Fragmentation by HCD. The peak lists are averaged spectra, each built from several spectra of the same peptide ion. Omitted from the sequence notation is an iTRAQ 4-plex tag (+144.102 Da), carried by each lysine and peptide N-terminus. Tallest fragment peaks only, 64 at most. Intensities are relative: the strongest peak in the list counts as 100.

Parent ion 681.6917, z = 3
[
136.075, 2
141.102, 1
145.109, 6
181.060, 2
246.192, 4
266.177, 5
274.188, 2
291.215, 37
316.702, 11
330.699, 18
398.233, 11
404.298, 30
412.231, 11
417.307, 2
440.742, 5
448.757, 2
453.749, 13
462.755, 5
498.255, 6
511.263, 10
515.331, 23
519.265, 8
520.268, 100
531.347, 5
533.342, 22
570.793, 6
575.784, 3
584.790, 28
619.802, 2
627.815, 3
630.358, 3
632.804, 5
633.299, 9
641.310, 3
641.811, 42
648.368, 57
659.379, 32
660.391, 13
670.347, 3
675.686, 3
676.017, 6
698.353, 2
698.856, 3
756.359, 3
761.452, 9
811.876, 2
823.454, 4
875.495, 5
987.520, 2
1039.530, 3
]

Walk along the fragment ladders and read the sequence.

Since the precursor at m/z 681.6917 has charge 3+, its neutral mass is 2042.053 Da.

y series, read from the C-terminus, beginning at water plus a proton (19.018):
y1 291.215: +272.197 = K(+144.10)
y2 404.298: +113.083 = L/I
y3 533.342: +129.044 = E
y4 648.368: +115.026 = D
y5 761.452: +113.084 = L/I
y6 875.495: +114.043 = N
Going from the last y ion to the whole peptide (MH+): 1167.57 = residues left unassigned

b fragments, read from the N-terminus, starting with one proton (1.007):
b1 417.307: +416.300 = K(+144.10) with the terminal +144.10
b2 531.347: +114.040 = N
b3 660.391: +129.044 = E
b4 823.454: +163.063 = Y
b6 1039.530: +216.076 = a gap that fits C + L/I, or D + T, or E + S (order open)

From b 1039.530, y 875.495 and the neutral mass: 129.04 = E

Result: KNEY<216.076>ENLDELK, incomplete where a mass is shown. L stands for leucine or isoleucine, which have the same mass.

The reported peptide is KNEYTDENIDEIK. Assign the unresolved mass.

TD accounts for the 216.076 gap (calc. 216.075).
Total: 2042.053 Da calculated, 2042.053 Da from the precursor.

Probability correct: 99%
Matched peaks: b6^2 (520.268), y4 (648.368), b8^2 (641.811), y1 (291.215), y2 (404.298), b7^2 (584.790), y3-H2O (515.331), y3 (533.342), b3^2 (330.699), b3 (660.391), b5-H2O^2 (453.749), b4^2 (412.231), b6-H2O^2 (511.263), b8-NH3^2 (633.299), y5 (761.452), prec-NH3^3 (676.017), whole tag (145.109), y6 (875.495), b2 (531.347), b2^2 (266.177), b5^2 (462.755), b8-H2O^2 (632.804), b4 (823.454), b6 (1039.530), prec-H2O^3 (675.686), b9^2 isotope (698.856), y4-H2O (630.358), b7-H2O^2 (575.784), b9^2 (698.353), imm. Y (136.075), y1-NH3 (274.188), b11-NH3^2 (811.876), b1 (417.307)